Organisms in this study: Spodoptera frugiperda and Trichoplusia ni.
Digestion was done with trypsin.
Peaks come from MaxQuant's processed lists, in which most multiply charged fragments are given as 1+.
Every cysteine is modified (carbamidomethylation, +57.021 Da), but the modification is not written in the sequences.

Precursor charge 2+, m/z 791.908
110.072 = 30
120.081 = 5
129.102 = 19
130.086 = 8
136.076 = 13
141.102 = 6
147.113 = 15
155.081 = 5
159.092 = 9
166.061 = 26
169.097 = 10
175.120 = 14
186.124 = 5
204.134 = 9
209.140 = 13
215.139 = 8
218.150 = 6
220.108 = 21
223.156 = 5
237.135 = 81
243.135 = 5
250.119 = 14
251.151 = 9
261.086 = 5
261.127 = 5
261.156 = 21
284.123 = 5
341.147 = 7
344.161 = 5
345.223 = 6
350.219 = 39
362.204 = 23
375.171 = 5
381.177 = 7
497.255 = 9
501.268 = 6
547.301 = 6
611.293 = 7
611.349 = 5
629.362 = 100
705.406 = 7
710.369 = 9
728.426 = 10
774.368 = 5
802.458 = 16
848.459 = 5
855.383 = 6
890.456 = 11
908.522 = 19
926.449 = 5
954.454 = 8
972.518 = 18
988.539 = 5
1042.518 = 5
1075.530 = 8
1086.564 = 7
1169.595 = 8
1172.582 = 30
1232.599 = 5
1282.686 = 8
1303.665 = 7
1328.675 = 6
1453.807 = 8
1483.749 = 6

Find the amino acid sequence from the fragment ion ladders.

Precursor m/z = 791.908, charge = 2+, neutral mass = 1581.801 Da.

The y ladder begins at 19.018 (water plus a proton) and is read from the C-terminus:
y1 147.113: +128.095 = K
y2 204.134: +57.021 = G
y3 261.156: +57.022 = G
y4 362.204: +101.048 = T
y? 629.362: +267.158 = an unresolved gap
y? 728.426: +99.064 = V
y? 972.518: +244.092 = tentatively M(+15.99) + P, order unknown
y? 1086.564: +114.046 = N
y? 1483.749: +397.185 = an unresolved gap
Remainder from the last y ion to MH+: 99.06 = V

b ladder as read from the N-terminus, with a proton (1.007) as the base:
b2 237.135: +236.128 = tentatively H + V, order unknown
b3 350.219: +113.084 = L/I
b4 497.255: +147.036 = M(+15.99)
b5 611.293: +114.038 = N
b7 855.383: +244.090 = tentatively M(+15.99) + P, order unknown
b8 954.454: +99.071 = V

Given the precursor mass, the b ion at 237.135 and the y ion at 1483.749 break bonds that are 137.07 apart: H

Sequence with mass gaps: VHLM[Oxidation]N(244.090 Da)V(267.158 Da)TGGK. L stands for leucine or isoleucine, which have the same mass.

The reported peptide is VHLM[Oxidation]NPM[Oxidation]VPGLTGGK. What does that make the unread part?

Gap 244.090 -> PM[Oxidation] (244.088)
Gap 267.158 -> PGL (267.158)
Its calculated mass is 1581.801 Da, and the precursor gives 1581.801.

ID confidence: 0.99
Fragment annotation:
110.072 imm(H)
129.102 y1-H2O
130.086 y1-NH3
147.113 y1
155.081 internal PG
186.124 y2-H2O
204.134 y2
209.140 a2
215.139 internal LT
223.156 internal HL-CO
237.135 b2
251.151 internal HL
261.127 internal LM[Oxidation]
261.156 y3
350.219 b3
362.204 y4
375.171 internal LM[Oxidation]N
497.255 b4
547.301 b5-CH4SO
611.293 b5
611.349 y7-H2O
629.362 y7
728.426 y8
855.383 b7
890.456 b8-CH4SO
908.522 y10-CH4SO
954.454 b8
972.518 y10
1086.564 y11
1169.595 y12-CH4SO
1282.686 y13-CH4SO
1328.675 y13-H2O
1483.749 y14